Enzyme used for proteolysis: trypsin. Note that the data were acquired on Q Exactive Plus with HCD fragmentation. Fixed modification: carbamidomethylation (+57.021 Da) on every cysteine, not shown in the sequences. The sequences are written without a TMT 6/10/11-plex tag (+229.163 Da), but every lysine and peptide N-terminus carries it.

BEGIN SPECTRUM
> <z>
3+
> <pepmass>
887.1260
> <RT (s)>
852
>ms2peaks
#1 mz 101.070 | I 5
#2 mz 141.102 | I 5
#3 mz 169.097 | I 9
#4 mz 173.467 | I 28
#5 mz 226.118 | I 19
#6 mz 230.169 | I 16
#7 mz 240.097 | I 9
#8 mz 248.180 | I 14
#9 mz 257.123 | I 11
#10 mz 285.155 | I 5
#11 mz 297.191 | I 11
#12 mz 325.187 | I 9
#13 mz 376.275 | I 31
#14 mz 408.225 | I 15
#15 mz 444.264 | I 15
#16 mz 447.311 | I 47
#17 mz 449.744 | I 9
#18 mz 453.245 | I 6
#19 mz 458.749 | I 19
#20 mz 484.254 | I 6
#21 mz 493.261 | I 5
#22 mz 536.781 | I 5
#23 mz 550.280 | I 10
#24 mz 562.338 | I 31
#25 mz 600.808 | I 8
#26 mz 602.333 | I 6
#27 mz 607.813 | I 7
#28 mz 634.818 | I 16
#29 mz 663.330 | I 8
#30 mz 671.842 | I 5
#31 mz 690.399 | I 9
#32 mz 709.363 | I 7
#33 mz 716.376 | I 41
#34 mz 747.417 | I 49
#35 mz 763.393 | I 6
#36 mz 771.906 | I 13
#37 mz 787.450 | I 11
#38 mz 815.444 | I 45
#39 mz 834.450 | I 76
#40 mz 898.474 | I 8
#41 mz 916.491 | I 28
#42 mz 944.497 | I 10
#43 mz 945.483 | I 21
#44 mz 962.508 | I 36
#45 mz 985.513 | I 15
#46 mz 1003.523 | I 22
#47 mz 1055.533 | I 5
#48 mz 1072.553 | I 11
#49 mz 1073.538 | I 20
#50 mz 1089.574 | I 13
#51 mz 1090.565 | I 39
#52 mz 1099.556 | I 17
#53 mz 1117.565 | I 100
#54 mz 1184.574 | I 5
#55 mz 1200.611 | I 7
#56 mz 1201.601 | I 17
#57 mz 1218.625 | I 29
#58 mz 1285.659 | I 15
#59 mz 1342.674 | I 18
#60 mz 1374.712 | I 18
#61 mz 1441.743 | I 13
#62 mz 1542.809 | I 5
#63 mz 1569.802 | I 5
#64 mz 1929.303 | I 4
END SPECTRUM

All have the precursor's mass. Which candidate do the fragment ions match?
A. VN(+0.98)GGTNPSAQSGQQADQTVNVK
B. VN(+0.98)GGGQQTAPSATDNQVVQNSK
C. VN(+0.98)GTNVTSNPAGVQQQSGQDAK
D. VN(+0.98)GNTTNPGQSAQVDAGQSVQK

Answer: C
Totals of matched b and y ions: 2 for A, 2 for B, 23 for C and 3 for D.

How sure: 98%
Ion assignments: [(101.07, "imm Q"), (141.10, "int. PA-CO"), (169.10, "int. PA"), (226.12, "int. PAG"), (230.17, "whole tag"), (257.12, "int. QQ"), (285.16, "int. GVQ"), (325.19, "int. PAGV"), (376.28, "y(1)"), (444.26, "b(2)"), (447.31, "y(2)"), (453.25, "int. PAGVQ"), (484.25, "b(3)-NH3"), (536.78, "y(8)-H2O(2+)"), (562.34, "y(3)"), (600.81, "y(9)-H2O(2+)"), (602.33, "b(4)"), (690.40, "y(4)"), (716.38, "b(5)"), (747.42, "y(5)"), (763.39, "y(13)-NH3(2+)"), (771.91, "y(13)(2+)"), (787.45, "a(6)"), (815.44, "b(6)"), (834.45, "y(6)"), (898.47, "b(7)-H2O"), (916.49, "b(7)"), (944.50, "y(7)-H2O"), (945.48, "y(7)-NH3"), (962.51, "y(7)"), (985.51, "b(8)-H2O"), (1003.52, "b(8)"), (1072.55, "y(8)-H2O"), (1073.54, "y(8)-NH3"), (1089.57, "a(9)"), (1090.57, "y(8)"), (1099.56, "b(9)-H2O"), (1117.57, "b(9)"), (1200.61, "y(9)-H2O"), (1201.60, "y(9)-NH3"), (1218.63, "y(9)"), (1285.66, "b(11)"), (1342.67, "b(12)"), (1374.71, "y(11)"), (1441.74, "b(13)"), (1542.81, "y(13)"), (1569.80, "b(14)")]